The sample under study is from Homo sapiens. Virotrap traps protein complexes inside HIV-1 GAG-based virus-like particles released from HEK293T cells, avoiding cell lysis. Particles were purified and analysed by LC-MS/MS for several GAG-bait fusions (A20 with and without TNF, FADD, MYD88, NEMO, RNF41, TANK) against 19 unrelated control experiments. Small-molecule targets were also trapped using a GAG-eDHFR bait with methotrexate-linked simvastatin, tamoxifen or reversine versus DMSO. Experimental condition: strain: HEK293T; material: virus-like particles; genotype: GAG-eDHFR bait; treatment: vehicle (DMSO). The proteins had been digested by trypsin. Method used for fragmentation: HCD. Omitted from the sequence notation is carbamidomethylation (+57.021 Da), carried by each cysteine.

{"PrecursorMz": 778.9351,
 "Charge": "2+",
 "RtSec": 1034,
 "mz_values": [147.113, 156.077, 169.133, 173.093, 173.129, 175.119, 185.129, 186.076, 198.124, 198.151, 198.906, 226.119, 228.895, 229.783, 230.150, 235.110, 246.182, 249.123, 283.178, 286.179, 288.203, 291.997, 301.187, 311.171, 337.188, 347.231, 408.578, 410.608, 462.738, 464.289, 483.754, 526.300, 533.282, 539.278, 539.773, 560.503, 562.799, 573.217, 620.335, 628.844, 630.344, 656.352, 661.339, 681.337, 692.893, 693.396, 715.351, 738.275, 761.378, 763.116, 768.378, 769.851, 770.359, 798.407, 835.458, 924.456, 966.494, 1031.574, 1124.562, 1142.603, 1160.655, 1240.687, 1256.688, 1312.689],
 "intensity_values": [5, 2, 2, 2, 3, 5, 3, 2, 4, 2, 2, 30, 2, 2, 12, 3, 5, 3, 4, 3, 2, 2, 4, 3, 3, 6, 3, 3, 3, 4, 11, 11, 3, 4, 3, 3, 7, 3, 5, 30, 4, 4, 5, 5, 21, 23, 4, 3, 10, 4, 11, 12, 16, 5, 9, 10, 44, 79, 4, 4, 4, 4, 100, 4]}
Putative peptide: ATKPQPVNTSSVTVK
P(correct): 0.99
Not ruled out: none
Elemental formula: C67H117N19O23
Bonds covered: 7 of 14
Protein: Cytoskeleton-associated protein 2 (CKAP2, Q8WWK9)
Organism: Homo sapiens
Measured neutral mass: 1555.856 Da
Order not fixed by the main ion series: A1-T2, P4-Q5, P6-V7, N8-V12
Peaks accounted for:
  147.11 y1
  246.18 y2
  347.23 y3
  835.46 y8
  1031.57 y10
  1256.69 y12
  628.84 y12^2
  692.89 y13^2
  173.09 b2
  301.19 b3
  526.30 b5
  656.35 b13^2
  1142.60 y11-NH3
  620.34 y12-NH3^2
  283.18 b3-H2O
  198.12 internal PQ-CO
  226.12 internal PQ
  230.15 internal TK
  311.17 internal PVN
  693.40 y13^2+i